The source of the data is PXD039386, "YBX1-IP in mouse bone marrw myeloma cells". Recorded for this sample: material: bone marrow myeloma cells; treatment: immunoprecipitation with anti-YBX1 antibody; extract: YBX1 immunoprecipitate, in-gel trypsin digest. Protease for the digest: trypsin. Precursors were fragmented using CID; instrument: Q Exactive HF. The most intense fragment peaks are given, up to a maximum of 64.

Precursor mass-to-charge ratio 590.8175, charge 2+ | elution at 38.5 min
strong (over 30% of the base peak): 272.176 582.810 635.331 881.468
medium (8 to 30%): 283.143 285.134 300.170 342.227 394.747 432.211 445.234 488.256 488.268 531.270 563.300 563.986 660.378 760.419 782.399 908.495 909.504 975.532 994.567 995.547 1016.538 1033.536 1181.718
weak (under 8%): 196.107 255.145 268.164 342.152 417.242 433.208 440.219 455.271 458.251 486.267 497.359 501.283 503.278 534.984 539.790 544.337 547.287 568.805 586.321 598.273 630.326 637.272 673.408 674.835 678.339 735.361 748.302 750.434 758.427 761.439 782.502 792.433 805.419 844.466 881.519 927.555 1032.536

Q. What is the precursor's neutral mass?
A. The expression (m/z − 1.00728) × 2 evaluates to 1179.620 Da.

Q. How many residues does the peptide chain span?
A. It has 9 residues.

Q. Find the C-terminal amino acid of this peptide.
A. Lysine, K.

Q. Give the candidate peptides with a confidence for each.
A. {"WLVFFHFGK": "confident, 99%"}

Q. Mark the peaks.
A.
  635.331 y5
  782.399 y6
  881.468 y7
  300.170 b2
  272.176 a2
  531.270 internal VFFH

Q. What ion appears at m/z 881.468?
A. The ion y7 accounts for m/z 881.468: the last 7 residues (VFFHFGK), charge 1+.

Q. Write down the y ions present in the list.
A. y5, y6 and y7.

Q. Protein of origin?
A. DnaJ homolog subfamily C member 10 (Dnajc10, Q9DC23), residues 367 to 375.

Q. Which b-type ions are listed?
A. b2.